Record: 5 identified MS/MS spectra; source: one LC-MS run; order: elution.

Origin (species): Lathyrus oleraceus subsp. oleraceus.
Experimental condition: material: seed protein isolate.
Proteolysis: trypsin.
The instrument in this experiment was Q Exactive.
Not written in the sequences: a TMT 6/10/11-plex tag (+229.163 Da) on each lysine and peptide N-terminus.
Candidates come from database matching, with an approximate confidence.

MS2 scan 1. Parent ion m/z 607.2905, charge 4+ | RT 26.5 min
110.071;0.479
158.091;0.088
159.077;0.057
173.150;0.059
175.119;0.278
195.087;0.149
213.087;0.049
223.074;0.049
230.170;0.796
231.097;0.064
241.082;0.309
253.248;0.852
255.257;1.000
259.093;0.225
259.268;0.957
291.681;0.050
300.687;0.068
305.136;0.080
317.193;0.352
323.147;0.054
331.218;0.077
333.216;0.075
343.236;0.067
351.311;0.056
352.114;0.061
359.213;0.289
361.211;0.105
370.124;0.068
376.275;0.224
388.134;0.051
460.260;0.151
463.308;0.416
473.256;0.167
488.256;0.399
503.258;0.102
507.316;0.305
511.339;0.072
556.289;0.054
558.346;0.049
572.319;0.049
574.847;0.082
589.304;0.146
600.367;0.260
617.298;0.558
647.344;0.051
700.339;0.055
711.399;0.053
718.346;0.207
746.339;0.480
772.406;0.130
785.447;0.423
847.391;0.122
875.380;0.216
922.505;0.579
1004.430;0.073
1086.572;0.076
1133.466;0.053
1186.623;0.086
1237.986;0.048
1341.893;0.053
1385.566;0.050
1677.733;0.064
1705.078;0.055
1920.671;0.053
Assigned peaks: y1 +K 376.28; y2 +S 463.31; y3 +H 600.37; y3++ 300.69; y5 +GQ 785.45; y6 +H 922.51; y9++ +EEI 647.34; b1 +E 359.21; b2 +E 488.26; b3 +E 617.30; b4 +E 746.34; b5 +E 875.38; b6 +E 1004.43; b7 +E 1133.47; y3-H2O++ 291.68; y4-NH3 711.40; a1 331.22; a2 460.26; a3 589.30; a4 718.35; a5 847.39; internal HGQ 323.15; internal EEE-H2O 370.12; internal EEE 388.13; imm(H) 110.07; intact tag 230.17
Putative IDs: {"EEEEEEEEEIHGQHSK": 0.99}
Modifications: only the fixed ones
Precursor error: +1.7 ppm
Backbone bonds with an ion: 12 of 15
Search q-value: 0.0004
From protein: Cupin type-1 domain-containing protein (KIW84_061704, A0A9D4W4Y0)

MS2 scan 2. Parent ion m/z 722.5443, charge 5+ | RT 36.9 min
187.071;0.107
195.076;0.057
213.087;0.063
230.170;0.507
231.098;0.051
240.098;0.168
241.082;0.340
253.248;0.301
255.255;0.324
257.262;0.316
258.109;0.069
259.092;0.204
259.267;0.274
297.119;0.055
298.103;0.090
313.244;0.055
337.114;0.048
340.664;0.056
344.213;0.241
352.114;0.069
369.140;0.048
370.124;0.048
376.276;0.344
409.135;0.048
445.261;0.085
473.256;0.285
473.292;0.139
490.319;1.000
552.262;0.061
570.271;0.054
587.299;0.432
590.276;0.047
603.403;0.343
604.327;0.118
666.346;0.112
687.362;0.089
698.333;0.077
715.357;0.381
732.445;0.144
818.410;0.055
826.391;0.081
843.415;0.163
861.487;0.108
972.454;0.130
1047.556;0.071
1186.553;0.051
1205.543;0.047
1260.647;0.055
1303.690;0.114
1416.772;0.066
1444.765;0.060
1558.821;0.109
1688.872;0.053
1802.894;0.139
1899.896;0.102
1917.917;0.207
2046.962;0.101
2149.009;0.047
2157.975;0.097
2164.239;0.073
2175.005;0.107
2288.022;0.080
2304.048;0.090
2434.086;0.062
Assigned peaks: y1 +K 376.28; y2 +N 490.32; y3 +I 603.40; y4 +E 732.45; y5 +E 861.49; y7 +GE 1047.56; b1 +N 344.21; b2 +E 473.26; b3 +N 587.30; b4 +Q 715.36; b5 +Q 843.42; b6 +E 972.45; b9 +QTK 1558.82; b11 +ED 1802.89; b12 +D 1917.92; b13 +E 2046.96; b16 +EEE 2434.09; y2-NH3 473.29; b3-NH3 570.27; b4-NH3 698.33; b5-NH3 826.39; b12-H2O 1899.90; b14-H2O 2157.98; b15-NH3 2288.02; a2 445.26; a4 687.36; internal GE 187.07; internal EE-CO 231.10; internal QE-H2O 240.10; internal EE-H2O 241.08; internal QE 258.11; internal EE 259.09; intact tag 230.17
Putative IDs: {"NENQQEQTKEDDEEEEQGEEEINK": 0.99}
Modifications: only the fixed ones
Precursor error: -0.1 ppm
Backbone bonds with an ion: 17 of 23
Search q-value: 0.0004
From protein: Cupin type-1 domain-containing protein (KIW84_056125, A0A9D5AGJ1)

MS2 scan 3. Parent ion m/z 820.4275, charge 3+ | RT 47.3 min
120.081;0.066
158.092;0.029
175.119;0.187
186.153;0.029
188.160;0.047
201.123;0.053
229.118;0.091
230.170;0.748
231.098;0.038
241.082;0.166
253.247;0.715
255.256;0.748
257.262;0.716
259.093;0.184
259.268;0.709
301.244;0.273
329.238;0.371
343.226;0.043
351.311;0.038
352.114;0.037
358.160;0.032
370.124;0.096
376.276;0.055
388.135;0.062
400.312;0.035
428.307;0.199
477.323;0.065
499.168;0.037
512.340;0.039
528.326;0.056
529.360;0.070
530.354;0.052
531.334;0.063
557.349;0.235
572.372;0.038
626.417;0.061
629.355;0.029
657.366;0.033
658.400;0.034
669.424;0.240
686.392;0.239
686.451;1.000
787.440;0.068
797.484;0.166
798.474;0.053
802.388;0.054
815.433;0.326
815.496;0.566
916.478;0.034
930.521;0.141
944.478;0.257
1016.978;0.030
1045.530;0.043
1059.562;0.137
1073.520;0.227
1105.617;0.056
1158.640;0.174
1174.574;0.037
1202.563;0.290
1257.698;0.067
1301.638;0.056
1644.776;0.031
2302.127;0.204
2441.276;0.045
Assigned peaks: y1 +R 175.12; y4 +PGK 686.45; y5 +E 815.50; y6 +D 930.52; y7 +E 1059.56; y8 +V 1158.64; y9 +V 1257.70; y9++ 629.36; b1 +V 329.24; b2 +V 428.31; b3 +E 557.35; b4 +E 686.39; b5 +E 815.43; b6 +E 944.48; b7 +E 1073.52; b8 +E 1202.56; b9 +V 1301.64; b12 +VED 1644.78; y1-NH3 158.09; y3-NH3 572.37; y4-NH3 669.42; y5-H2O 797.48; y5-NH3 798.47; a1 301.24; a2 400.31; a3 529.36; a4 658.40; a5 787.44; a6 916.48; a7 1045.53; a8 1174.57; internal VE-CO 201.12; internal VE 229.12; internal EE-CO 231.10; internal EE-H2O 241.08; internal EE 259.09; internal VEE 358.16; internal EEE-H2O 370.12; internal EEE 388.14; internal PGK 512.34; intact tag 230.17
Putative IDs: {"VVEEEEEEVVEDEPGKR": 0.99}
Modifications: only the fixed ones
Precursor error: +5.1 ppm
Backbone bonds with an ion: 14 of 16
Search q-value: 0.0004
From protein: Cupin type-1 domain-containing protein (KIW84_032049, A0A9D4XTC5)

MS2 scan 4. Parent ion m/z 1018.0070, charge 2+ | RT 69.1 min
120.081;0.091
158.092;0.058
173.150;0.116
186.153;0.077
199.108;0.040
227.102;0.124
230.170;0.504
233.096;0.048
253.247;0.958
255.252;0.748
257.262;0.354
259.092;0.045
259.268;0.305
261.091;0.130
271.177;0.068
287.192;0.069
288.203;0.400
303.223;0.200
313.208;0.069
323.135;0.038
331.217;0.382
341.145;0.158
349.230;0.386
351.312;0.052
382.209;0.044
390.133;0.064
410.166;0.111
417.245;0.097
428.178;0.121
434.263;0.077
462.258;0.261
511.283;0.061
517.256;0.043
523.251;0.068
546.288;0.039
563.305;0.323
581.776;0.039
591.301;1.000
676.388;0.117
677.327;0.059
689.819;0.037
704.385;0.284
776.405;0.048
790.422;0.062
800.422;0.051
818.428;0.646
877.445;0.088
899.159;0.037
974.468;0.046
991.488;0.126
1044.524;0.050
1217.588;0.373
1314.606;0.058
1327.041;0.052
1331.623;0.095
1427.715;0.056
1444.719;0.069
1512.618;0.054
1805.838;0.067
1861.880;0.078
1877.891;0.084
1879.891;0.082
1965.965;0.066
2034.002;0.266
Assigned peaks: y2 +LR 288.20; y3 +E 417.25; y4 +E 546.29; y5 +M 677.33; y7 +SI 877.45; y8 +N 991.49; y10 +PE 1217.59; y11 +N 1331.62; y12 +I 1444.72; b1 +T 331.22; b2 +M 462.26; b3 +E 591.30; b4 +I 704.39; b5 +N 818.43; b7 +PE 1044.52; y1-NH3 158.09; y2-NH3 271.18; y8-NH3 974.47; y11-NH3 1314.61; b5-H2O 800.42; a1 303.22; a2 434.26; a3 563.31; a4 676.39; internal PE-CO 199.11; internal PE 227.10; internal ME-CO 233.10; internal EE 259.09; internal ME 261.09; internal NPE-H2O 323.14; internal NPE 341.15; internal MEE 390.13; internal PENS 428.18; intact tag 230.17
Putative IDs: {"TMEINPENSIMEELR": 0.99}
Modifications: only the fixed ones
Precursor error: +1.5 ppm
Backbone bonds with an ion: 11 of 14
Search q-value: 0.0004
From protein: Histidine kinase/HSP90-like ATPase domain-containing protein (KIW84_054678, A0A9D5AIS4)

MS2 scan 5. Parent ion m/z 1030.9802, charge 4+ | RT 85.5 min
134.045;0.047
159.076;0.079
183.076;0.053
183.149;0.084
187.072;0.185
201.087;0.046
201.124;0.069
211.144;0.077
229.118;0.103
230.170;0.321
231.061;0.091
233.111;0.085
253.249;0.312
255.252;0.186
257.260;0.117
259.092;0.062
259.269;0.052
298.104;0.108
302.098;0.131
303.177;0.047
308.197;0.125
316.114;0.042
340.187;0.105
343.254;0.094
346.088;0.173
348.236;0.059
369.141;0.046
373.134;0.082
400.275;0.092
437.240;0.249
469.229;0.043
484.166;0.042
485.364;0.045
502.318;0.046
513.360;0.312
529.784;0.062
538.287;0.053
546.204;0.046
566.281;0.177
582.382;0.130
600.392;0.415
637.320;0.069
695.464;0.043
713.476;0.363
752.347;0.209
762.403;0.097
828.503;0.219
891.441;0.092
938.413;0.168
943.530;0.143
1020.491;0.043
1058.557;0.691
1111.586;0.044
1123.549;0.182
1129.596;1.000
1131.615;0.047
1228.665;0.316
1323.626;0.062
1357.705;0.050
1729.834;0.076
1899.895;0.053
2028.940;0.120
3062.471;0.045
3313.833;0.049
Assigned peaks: y1 +D 134.05; y2 +V 233.11; y8 1123.55; y10 +AE 1323.63; b1 +L 343.25; b2 +G 400.28; b3 +L 513.36; b4 +S 600.39; b5 +I 713.48; b6 +D 828.50; b7 +D 943.53; b8 +D 1058.56; b9 +A 1129.60; b10 +V 1228.67; b11 +E 1357.71; b15 1729.83; b4-H2O 582.38; b5-H2O 695.46; b9-H2O 1111.59; a3 485.36; internal DA-CO 159.08; internal EA-H2O 183.08; internal PL-CO 183.15; internal DA 187.07; internal EA 201.09; internal LS 201.12; internal PL 211.14; internal ID 229.12; internal DD 231.06; internal EE 259.09; internal EAD-H2O 298.10; internal DDA 302.10; internal PPL 308.20; internal EAD 316.11; internal PLE 340.19; internal DDD 346.09; internal ADAD 373.13; internal PPLE 437.24; internal PLEE 469.23; internal GSK 502.32; internal PPLEE 566.28; internal PPLEEA 637.32; intact tag 230.17
Putative IDs: {"LGLSIDDDAVEADADMPPLEEADADAEGSKMEEVD": 0.90}
Modifications: only the fixed ones
Precursor error: -0.0 ppm
Backbone bonds with an ion: 16 of 34
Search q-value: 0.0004
From protein: Heat shock cognate protein 80 (KIW84_020137, A0A9D4Y8V2)